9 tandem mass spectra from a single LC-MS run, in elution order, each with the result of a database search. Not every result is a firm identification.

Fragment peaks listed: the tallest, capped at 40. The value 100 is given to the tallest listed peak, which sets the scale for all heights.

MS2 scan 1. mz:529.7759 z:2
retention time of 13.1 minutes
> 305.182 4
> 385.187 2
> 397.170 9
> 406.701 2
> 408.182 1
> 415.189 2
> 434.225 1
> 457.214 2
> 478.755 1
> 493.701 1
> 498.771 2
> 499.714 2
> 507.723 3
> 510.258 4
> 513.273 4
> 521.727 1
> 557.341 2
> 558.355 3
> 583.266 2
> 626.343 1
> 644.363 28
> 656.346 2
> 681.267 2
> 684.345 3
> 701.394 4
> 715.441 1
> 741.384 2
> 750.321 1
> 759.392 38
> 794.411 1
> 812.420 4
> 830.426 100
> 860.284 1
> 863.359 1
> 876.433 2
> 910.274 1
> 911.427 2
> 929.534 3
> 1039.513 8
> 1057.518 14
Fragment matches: 305.18 is y3, 397.17 is b4-H2O, 434.23 is y4, 510.26 is b5-H2O, 513.27 is y5-H2O, 644.36 is y6, 741.38 is y7-H2O, 759.39 is y7, 812.42 is y8-H2O, 830.43 is y8
Candidate peptides:
- EVADLPEGTK: confident, 98%
Mods: none
Molecular formula: C45H75N11O18
Theoretical neutral mass: 1057.5292 Da
Measured neutral mass: 1057.537 Da

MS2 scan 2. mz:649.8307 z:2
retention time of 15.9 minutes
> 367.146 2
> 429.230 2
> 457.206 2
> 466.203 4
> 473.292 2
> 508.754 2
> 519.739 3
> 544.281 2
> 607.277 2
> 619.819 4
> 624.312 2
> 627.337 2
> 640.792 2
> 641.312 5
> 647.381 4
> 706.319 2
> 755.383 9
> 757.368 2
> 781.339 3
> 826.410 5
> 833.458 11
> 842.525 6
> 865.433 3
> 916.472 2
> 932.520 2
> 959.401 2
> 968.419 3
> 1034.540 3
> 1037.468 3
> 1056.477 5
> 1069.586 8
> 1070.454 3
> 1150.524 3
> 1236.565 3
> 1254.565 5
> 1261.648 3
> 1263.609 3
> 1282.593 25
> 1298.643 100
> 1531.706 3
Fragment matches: 466.20 is b4, 641.31 is p-NH3++, 647.38 is y7, 833.46 is y8, 932.52 is y9, 1069.59 is y10
Candidate peptides:
- DNHVWAAGSITK: probable, 85%
Mods: none
Molecular formula: C57H87N17O18
Theoretical neutral mass: 1297.6415 Da
Measured neutral mass: 1297.647 Da

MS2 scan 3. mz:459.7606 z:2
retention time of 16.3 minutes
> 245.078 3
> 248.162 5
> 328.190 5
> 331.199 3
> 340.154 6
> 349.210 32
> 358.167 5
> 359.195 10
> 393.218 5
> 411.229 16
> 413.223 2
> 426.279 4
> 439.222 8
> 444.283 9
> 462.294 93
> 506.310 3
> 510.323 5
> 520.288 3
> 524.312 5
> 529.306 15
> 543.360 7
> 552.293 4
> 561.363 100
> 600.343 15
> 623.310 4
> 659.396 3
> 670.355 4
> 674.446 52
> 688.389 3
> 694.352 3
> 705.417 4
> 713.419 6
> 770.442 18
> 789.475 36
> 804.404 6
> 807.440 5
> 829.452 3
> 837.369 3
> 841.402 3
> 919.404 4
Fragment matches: 245.08 is b2, 248.16 is y2, 328.19 is DLV internal, 331.20 is y3-H2O, 340.15 is b3-H2O, 349.21 is y3, 439.22 is b4-H2O, 444.28 is y4-H2O, 462.29 is y4, 561.36 is y5, 674.45 is y6, 789.48 is y7
Candidate peptides:
- EDLVITTK: probable, 85%
- EDLVLTTK: unlikely, 15%
The sequence fits with Ile and with Leu.
Mods: none
Molecular formula: C40H71N9O15
Theoretical neutral mass: 917.5070 Da
Measured neutral mass: 917.507 Da

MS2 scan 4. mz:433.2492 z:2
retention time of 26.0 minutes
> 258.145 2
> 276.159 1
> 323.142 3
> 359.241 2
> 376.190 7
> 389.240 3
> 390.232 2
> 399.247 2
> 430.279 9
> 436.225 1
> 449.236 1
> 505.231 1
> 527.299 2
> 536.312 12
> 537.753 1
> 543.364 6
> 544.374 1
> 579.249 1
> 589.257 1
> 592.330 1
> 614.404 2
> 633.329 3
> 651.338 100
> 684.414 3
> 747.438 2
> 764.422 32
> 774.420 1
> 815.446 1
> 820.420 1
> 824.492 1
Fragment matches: nothing assigned
Candidate peptides: unidentified
Measured neutral mass: 864.484 Da

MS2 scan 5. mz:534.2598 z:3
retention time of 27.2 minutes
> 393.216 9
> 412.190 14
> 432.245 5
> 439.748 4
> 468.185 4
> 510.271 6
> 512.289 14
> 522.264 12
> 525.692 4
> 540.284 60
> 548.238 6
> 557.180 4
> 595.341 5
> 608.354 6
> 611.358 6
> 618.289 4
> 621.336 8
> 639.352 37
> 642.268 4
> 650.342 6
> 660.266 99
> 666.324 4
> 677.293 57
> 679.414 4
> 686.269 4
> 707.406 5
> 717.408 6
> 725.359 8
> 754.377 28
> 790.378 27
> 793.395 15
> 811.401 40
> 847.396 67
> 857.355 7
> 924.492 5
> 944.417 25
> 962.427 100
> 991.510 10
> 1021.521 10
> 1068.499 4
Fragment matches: nothing assigned
Candidate peptides: not identified
Measured neutral mass: 1599.758 Da

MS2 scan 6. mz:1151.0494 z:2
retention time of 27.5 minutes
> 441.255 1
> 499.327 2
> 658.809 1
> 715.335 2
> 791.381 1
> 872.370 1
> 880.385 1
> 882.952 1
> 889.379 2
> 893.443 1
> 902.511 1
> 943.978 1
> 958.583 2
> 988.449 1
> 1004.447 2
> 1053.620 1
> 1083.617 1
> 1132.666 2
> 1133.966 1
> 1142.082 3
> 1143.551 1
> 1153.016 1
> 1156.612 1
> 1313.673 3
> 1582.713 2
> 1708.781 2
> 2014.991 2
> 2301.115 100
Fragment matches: nothing assigned
Candidate peptides: unassigned
Measured neutral mass: 2300.084 Da

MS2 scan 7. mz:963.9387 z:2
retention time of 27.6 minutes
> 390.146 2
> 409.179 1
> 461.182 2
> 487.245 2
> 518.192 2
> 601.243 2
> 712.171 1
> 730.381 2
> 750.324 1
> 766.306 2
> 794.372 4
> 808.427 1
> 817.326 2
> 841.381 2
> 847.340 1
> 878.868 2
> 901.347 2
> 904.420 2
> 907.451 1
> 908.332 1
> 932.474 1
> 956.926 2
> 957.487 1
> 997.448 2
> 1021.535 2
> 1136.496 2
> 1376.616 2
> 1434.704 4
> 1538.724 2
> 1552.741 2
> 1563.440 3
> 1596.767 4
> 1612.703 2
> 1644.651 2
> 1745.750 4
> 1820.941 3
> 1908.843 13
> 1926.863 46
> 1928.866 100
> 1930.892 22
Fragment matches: nothing assigned
Candidate peptides: unidentified
Measured neutral mass: 1925.863 Da

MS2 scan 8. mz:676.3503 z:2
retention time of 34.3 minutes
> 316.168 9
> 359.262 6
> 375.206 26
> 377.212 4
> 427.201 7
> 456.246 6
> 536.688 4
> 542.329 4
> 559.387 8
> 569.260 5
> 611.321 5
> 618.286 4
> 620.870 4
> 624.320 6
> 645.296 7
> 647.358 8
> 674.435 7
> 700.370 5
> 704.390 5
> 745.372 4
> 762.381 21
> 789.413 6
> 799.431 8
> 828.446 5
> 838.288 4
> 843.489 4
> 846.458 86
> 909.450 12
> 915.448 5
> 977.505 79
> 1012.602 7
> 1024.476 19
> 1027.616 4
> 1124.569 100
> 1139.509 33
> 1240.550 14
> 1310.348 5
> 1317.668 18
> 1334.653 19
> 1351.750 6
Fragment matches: 359.26 is y3, 375.21 is b3, 559.39 is y5, 828.45 is y8-H2O, 846.46 is y8, 977.51 is y9, 1124.57 is y10
Candidate peptides:
- NLFMGDDSLVLK: probable, 90%
Mods: none
Molecular formula: C60H98N14O19S
Theoretical neutral mass: 1350.6853 Da
Measured neutral mass: 1350.686 Da

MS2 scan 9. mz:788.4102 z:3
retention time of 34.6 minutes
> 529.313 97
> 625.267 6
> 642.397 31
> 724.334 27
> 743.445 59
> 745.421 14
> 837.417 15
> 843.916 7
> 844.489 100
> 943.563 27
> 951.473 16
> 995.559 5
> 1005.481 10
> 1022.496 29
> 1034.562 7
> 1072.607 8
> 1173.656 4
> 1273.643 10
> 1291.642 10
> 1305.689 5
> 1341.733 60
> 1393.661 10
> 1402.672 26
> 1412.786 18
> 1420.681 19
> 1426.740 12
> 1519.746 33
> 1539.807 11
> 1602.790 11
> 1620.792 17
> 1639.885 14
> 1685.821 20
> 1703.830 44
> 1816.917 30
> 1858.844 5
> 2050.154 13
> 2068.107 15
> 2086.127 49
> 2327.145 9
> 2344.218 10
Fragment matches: nothing assigned
Candidate peptides: no reliable match
Measured neutral mass: 2362.209 Da

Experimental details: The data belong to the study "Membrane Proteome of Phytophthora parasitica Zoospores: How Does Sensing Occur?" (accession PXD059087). organism=Phytophthora nicotianae. Sample conditions: material: zoospore flagella membrane fraction; time: zoospore stage; medium: V8 liquid medium, then 2% water agar for 7 days, zoospores released in water; extract: membrane-enriched (Mem-PER), SDS-PAGE gel band in-gel tryptic digest. Proteins were subjected to digestion with trypsin. Mass spectrometer: timsTOF Pro.